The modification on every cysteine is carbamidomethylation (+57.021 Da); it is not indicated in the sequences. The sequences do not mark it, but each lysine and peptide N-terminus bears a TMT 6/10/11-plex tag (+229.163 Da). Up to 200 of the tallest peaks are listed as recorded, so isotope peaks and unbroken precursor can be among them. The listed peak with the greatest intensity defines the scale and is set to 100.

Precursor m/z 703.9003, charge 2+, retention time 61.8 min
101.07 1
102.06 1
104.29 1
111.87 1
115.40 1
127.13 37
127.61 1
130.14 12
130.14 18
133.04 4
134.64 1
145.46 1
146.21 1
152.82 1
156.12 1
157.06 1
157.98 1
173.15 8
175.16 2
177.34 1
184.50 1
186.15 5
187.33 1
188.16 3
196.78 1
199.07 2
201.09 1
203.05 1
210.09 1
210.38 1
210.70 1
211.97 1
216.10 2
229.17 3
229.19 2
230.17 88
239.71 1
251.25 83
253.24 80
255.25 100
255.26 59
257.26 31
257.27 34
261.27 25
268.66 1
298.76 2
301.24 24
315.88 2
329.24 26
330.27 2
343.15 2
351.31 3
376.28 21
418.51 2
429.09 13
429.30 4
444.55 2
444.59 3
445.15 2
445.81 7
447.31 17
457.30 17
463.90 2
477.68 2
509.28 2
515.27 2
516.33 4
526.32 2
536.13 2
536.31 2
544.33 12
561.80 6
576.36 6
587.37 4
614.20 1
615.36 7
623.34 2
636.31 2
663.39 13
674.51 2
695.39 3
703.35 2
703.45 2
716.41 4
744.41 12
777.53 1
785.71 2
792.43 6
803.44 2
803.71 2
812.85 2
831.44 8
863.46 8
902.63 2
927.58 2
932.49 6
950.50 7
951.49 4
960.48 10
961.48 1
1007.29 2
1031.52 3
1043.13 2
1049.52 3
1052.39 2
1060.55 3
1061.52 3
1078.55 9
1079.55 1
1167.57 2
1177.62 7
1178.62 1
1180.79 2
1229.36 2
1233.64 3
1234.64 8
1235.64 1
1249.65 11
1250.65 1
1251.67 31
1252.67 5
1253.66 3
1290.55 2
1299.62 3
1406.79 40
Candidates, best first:
1. VQSAESEAK (99%)
Molecular formula: C54[13C]8H105N13[15N]2O21 | Error: +3.0 ppm | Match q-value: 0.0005 | From protein: MICOS complex subunit MIC60 (A0A3Q2DCU4) | Species: Cyprinodon variegatus | Precursor neutral mass: 1405.786 Da | Order not shown by the fragments: none
Peak annotations:
101.07,immonium Q
102.06,immonium E
127.13,reporter
130.14,reporter
130.14,reporter
230.17,tag ion
301.24,a1
329.24,b1
376.28,y1
429.30,a2
447.31,y2
457.30,b2
516.33,a3
526.32,b3-H2O
544.33,b3
576.36,y3
587.37,a4
615.36,b4
663.39,y4
695.39,precursor-NH3++
716.41,a5
744.41,b5
792.43,y5
803.44,a6
831.44,b6
863.46,y6
932.49,y7-H2O
950.50,y7
960.48,b7
961.48,b7 M+1
1031.52,b8
1060.55,y8-H2O
1061.52,y8-NH3
1078.55,y8
1079.55,y8 M+1
1406.79,precursor

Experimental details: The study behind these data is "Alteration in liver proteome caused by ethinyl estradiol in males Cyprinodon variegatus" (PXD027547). Material from Cyprinodon variegatus was analysed. Sample details: run type: fraction series; material: liver; sex: male; TMT mix: 5 ethinyl estradiol 100 ng/L pools and 5 solvent control (DMSO) pools; time: 7 days exposure. The proteins underwent trypsin digestion. Instrument = LTQ Orbitrap Elite.